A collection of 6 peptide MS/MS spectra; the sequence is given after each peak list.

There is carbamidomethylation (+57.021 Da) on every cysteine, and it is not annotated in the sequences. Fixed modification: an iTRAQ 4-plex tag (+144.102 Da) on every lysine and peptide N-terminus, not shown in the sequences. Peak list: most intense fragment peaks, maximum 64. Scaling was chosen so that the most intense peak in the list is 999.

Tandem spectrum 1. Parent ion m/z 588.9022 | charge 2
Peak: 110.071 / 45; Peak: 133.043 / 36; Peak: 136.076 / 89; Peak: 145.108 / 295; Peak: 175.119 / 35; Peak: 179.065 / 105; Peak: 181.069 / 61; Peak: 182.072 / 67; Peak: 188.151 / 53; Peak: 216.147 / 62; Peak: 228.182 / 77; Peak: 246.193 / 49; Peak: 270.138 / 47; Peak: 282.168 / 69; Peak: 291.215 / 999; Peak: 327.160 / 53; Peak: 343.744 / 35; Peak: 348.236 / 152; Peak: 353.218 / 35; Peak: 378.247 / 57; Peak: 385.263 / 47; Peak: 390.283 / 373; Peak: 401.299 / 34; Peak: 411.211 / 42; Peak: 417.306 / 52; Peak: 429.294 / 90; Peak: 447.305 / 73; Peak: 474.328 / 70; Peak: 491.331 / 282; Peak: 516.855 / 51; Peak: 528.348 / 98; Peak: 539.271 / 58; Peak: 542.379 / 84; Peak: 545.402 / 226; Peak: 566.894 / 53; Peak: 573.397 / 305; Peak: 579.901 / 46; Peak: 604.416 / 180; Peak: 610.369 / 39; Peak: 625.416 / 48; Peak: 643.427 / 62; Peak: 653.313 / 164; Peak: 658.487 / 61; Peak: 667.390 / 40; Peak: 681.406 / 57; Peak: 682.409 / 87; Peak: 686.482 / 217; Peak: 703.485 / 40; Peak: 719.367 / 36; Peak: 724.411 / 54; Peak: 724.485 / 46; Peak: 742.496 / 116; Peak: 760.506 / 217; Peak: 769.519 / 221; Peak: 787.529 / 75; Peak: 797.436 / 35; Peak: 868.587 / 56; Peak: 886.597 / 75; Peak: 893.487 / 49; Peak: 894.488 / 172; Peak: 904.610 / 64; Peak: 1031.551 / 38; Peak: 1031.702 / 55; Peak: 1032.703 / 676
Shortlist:
  KGVITVK, probability 99%
Explained intensity: 54%; Residues whose order the peaks leave open: none
Peak identities:
y1: 291.22
y2: 390.28
y3: 491.33
y4: 604.42
y5: 703.49
y6: 760.51
b1: 417.31
b2: 474.33
b3: 573.40
b4: 686.48
b4++: 343.74
b5: 787.53
b6: 886.60
y6-H2O: 742.50
b5-H2O: 769.52
b5-H2O++: 385.26
b6-H2O: 868.59
a3: 545.40
a4: 658.49
p-H2O++: 579.90
intact tag: 145.11

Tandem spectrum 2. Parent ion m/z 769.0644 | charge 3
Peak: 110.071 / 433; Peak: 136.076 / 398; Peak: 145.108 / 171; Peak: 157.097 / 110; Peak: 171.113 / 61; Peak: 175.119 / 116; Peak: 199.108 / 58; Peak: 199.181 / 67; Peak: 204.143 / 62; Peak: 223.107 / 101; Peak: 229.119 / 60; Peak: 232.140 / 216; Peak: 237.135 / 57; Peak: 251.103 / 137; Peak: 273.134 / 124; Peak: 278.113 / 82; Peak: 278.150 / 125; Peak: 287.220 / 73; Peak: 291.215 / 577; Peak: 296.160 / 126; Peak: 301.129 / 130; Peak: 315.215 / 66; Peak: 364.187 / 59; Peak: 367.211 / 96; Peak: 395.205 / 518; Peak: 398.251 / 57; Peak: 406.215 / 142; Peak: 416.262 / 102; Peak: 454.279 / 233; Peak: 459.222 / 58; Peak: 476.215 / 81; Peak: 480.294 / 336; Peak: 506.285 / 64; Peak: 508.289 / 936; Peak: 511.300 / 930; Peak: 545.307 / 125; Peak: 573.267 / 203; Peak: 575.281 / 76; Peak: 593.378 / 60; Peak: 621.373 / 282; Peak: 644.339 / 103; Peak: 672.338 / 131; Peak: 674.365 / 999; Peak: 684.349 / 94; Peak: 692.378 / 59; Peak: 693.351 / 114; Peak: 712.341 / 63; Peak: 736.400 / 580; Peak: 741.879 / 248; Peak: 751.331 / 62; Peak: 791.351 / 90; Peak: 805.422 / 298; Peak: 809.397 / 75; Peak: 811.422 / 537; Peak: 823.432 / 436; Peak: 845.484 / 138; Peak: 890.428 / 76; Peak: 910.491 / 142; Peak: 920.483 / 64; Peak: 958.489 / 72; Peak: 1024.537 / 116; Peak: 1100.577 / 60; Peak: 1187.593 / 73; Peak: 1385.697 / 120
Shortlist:
  SYLIDSPPTYNVHYGYK, probability 99%
Explained intensity: 85%; Residues whose order the peaks leave open: P8-T9
Peak identities:
y1: 291.22
y2: 454.28
y3: 511.30
y4: 674.37
y5: 811.42
y5++: 406.22
y6: 910.49
y7: 1024.54
y8: 1187.59
y10: 1385.70
y10++: 693.35
y11++: 741.88
b1: 232.14
b2: 395.21
b3: 508.29
b4: 621.37
b5: 736.40
b6: 823.43
b7: 920.48
y10-H2O++: 684.35
b6-H2O: 805.42
b9-H2O: 1100.58
a2: 367.21
a3: 480.29
a4: 593.38
internal-PT-CO: 171.11
internal-PT: 199.11
internal-ID: 229.12
internal-VH: 237.14
internal-HY-CO: 273.13
internal-YN: 278.11
internal-PPT-H2O: 278.15
internal-PPT: 296.16
internal-HY: 301.13
internal-PPTY: 459.22
internal-PTYN: 476.22
internal-PPTYN: 573.27
internal-PTYNV: 575.28
internal-PPTYNV: 672.34
internal-PTYNVH: 712.34
immonium H: 110.07
immonium Y: 136.08
intact tag: 145.11

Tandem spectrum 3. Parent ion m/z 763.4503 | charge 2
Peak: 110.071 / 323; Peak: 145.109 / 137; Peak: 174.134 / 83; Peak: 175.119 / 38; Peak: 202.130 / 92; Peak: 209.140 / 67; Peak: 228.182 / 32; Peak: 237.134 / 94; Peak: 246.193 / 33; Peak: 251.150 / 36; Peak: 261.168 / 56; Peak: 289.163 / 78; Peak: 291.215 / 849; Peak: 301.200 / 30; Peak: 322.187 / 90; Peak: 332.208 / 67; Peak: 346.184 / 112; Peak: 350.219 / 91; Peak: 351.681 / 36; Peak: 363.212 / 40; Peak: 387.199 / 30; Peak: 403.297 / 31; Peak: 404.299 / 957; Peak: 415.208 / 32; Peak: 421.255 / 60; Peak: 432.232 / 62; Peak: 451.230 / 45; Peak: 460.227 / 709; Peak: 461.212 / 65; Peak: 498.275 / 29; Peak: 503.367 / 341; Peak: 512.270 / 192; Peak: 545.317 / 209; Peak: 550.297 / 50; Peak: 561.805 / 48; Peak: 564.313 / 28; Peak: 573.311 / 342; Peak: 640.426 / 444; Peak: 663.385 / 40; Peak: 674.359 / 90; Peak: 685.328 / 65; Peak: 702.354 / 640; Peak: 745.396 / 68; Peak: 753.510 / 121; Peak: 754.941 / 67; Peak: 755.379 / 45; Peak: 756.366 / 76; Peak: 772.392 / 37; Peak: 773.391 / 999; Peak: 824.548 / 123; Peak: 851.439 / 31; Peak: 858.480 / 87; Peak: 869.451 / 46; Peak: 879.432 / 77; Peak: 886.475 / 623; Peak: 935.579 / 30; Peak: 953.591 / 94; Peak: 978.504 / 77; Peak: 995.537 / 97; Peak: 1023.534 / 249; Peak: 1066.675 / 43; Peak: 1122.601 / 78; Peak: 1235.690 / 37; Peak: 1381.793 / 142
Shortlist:
  GSGNLEAIHVIK, probability 99%
Explained intensity: 91%; Residues whose order the peaks leave open: none
Peak identities:
y1: 291.22
y2: 404.30
y3: 503.37
y4: 640.43
y5: 753.51
y6: 824.55
y7: 953.59
y8: 1066.68
b1: 202.13
b2: 289.16
b3: 346.18
b4: 460.23
b5: 573.31
b6: 702.35
b7: 773.39
b8: 886.48
b9: 1023.53
b9++: 512.27
b10: 1122.60
b10++: 561.81
b11: 1235.69
y7-H2O: 935.58
b6-NH3: 685.33
b7-H2O: 755.38
b7-NH3: 756.37
b8-NH3: 869.45
a1: 174.13
a2: 261.17
a4: 432.23
a5: 545.32
a6: 674.36
a7: 745.40
a8: 858.48
a9: 995.54
p-NH3++: 754.94
internal-HV-CO: 209.14
internal-HV: 237.13
internal-IH: 251.15
internal-AIH: 322.19
internal-IHV: 350.22
internal-AIHV: 421.26
internal-EAIH: 451.23
immonium H: 110.07
intact tag: 145.11

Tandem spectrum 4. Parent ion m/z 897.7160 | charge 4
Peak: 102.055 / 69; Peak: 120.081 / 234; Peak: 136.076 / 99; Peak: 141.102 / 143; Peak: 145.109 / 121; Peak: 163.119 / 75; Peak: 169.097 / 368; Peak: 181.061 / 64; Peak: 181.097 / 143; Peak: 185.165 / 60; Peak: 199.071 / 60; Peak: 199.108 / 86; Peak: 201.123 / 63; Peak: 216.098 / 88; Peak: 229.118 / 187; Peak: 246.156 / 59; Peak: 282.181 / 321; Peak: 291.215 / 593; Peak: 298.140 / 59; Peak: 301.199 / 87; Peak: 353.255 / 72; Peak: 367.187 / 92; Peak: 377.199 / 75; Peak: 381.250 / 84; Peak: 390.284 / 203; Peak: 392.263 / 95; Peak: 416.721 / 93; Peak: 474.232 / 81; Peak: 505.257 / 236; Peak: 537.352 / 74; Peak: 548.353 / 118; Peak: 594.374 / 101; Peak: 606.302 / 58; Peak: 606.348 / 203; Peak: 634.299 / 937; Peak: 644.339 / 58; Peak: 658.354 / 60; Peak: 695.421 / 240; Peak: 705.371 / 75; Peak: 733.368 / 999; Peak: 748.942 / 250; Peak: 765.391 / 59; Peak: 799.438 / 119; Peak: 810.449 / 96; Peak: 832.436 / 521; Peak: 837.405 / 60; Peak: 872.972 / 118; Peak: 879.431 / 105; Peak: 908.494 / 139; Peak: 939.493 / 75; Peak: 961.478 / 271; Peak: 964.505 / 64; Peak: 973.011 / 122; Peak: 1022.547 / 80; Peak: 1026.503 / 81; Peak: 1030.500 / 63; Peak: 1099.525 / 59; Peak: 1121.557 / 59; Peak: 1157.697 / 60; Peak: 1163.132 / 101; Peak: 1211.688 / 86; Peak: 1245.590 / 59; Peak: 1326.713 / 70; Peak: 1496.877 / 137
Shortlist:
  TMQEVVESSQPALVEAFSALDKEDTGFVK, probability 99%
Explained intensity: 77%; Residues whose order the peaks leave open: S8-Q10, P11-L13, S18-L20
Peak identities:
y1: 291.22
y2: 390.28
y3: 537.35
y4: 594.37
y5: 695.42
y6: 810.45
y7: 939.49
y8: 1211.69
y8++: 606.35
y9: 1326.71
y12++: 799.44
y13++: 872.97
y14++: 908.49
y15++: 973.01
y16++: 1022.55
y19++: 1163.13
b1: 246.16
b2: 377.20
b3: 505.26
b4: 634.30
b5: 733.37
b6: 832.44
b7: 961.48
y15-NH3++: 964.51
b8-H2O: 1030.50
b10-H2O: 1245.59
a4: 606.30
a5: 705.37
internal-PA-CO: 141.10
internal-PA: 169.10
internal-EV-CO: 201.12
internal-SQ: 216.10
internal-EV: 229.12
internal-PAL: 282.18
internal-PALV: 381.25
immonium E: 102.06
immonium F: 120.08
intact tag: 145.11

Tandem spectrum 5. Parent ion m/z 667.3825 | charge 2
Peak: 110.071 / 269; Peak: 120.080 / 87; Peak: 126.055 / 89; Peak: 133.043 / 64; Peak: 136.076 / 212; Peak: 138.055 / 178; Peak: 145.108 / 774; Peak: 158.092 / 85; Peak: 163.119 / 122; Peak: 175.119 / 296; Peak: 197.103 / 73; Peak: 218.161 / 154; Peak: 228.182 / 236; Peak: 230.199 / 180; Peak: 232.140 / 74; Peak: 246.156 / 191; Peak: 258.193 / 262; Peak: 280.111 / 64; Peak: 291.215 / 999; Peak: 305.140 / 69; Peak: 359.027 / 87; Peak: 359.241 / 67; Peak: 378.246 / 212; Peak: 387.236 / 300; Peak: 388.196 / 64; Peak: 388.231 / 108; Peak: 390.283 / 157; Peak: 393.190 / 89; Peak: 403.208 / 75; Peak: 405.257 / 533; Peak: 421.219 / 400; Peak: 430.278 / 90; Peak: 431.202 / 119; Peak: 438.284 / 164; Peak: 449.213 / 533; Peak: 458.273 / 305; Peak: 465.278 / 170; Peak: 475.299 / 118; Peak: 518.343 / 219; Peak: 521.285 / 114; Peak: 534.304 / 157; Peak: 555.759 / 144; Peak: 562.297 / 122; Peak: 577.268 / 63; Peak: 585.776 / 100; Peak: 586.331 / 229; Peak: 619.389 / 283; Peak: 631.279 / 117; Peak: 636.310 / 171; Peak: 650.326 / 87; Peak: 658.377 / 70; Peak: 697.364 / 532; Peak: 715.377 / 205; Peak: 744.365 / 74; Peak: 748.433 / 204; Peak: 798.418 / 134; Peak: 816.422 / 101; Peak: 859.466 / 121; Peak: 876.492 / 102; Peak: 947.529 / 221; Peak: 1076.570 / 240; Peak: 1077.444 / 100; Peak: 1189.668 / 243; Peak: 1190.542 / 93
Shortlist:
  LEAQETLNK, probability 99%
Explained intensity: 51%; Residues whose order the peaks leave open: none
Peak identities:
y1: 291.22
y2: 405.26
y3: 518.34
y4: 619.39
y5: 748.43
y6: 876.49
y7: 947.53
y8: 1076.57
b1: 258.19
b2: 387.24
b3: 458.27
b4: 586.33
b5: 715.38
b6: 816.42
y2-NH3: 388.23
y6-NH3: 859.47
b5-H2O: 697.36
b6-H2O: 798.42
a1: 230.20
a2: 359.24
a3: 430.28
p-H2O++: 658.38
intact tag: 145.11

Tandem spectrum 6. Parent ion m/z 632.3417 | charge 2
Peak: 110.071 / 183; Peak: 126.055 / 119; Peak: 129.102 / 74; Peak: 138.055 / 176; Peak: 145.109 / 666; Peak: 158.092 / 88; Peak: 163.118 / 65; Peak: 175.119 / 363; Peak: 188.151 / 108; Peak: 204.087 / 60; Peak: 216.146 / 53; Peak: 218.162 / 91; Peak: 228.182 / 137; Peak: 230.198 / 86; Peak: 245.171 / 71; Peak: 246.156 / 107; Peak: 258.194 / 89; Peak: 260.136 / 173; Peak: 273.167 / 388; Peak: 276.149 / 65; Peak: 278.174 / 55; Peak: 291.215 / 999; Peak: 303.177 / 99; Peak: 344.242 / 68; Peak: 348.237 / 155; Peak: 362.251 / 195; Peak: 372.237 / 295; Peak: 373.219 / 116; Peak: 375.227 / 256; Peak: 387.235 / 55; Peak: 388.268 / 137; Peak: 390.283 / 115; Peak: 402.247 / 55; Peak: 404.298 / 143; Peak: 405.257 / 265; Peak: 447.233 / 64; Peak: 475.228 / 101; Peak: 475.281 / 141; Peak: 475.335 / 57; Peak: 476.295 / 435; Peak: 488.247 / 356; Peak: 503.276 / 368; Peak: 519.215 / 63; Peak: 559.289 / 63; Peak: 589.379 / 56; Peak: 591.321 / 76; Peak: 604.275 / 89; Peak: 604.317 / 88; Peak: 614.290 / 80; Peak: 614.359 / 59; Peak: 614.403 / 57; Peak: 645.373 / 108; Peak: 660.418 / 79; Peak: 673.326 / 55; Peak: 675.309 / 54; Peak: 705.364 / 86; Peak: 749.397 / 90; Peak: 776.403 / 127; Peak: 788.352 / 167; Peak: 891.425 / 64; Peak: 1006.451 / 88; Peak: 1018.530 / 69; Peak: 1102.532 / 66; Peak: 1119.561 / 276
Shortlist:
  DSQEANLAK, probability 99%
Explained intensity: 27%; Residues whose order the peaks leave open: S2-Q3
Peak identities:
y1: 291.22
y2: 362.25
y3: 475.34
y4: 589.38
y5: 660.42
b1: 260.14
b3: 475.23
b4: 604.28
b5: 675.31
y2-H2O: 344.24
a3: 447.23
intact tag: 145.11

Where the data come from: The origin of the sample is Mus musculus. Recorded for this sample: material: sperm; itraq mix: Cmtm4 knockout and wild type. The protein sample was treated with trypsin for digestion. Acquisition instrument: Q Exactive.